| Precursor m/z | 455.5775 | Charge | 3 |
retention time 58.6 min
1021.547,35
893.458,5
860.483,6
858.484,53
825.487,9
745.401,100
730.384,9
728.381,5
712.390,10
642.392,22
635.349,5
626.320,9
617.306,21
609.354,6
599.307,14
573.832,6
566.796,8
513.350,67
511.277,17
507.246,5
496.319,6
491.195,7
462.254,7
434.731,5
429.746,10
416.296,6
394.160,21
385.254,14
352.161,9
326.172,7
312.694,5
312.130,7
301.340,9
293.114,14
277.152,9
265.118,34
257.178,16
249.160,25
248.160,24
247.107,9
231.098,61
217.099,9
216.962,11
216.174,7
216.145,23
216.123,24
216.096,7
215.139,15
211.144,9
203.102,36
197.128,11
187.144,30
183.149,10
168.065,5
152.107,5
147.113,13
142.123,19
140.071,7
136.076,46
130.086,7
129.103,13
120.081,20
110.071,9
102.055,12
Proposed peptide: ITEYLCEPLRK, probability 99%
Chemical formula: C61H101N15O18S
Calculated mass: 1363.7170 Da
Precursor error: -4.6 ppm
Share of listed intensity explained: 70%
Bond coverage: 9 of 10
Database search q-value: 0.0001
Precursor neutral mass: 1363.711 Da
Order taken from the database: L9-R10
Peak labels: 102.055 (imm(E)), 129.103 (y1-H2O), 130.086 (y1-NH3), 136.076 (imm(Y)), 147.113 (y1), 183.149 (int(PL-CO)), 187.144 (a2), 197.128 (b2-H2O), 203.102 (int(TE-CO)), 211.144 (int(PL)), 215.139 (b2), 217.099 (int(LC)), 231.098 (int(TE)), 249.160 (int(YL-CO)), 257.178 (y4^2), 265.118 (int(EY-CO)), 277.152 (int(YL)), 293.114 (int(EY)), 312.694 (y5-H2O^2), 326.172 (b3-H2O), 394.160 (int(TEY)), 416.296 (y3), 429.746 (y7^2), 496.319 (y4-NH3), 507.246 (b4), 511.277 (y8^2), 513.350 (y4), 566.796 (y9-H2O^2), 626.320 (y10^2), 642.392 (y5), 728.381 (y6-NH3), 745.401 (y6), 858.484 (y7), 1021.547 (y8)

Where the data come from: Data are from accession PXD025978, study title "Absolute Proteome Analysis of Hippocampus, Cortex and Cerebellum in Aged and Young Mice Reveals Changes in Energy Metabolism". In terms of species, the sample is from Mus musculus. Sample details: strain: C57BL/10J; extract: SDS lysate, MED FASP LysC and trypsin digest. Proteolysis: trypsin. Setup: Q Exactive HF, HCD.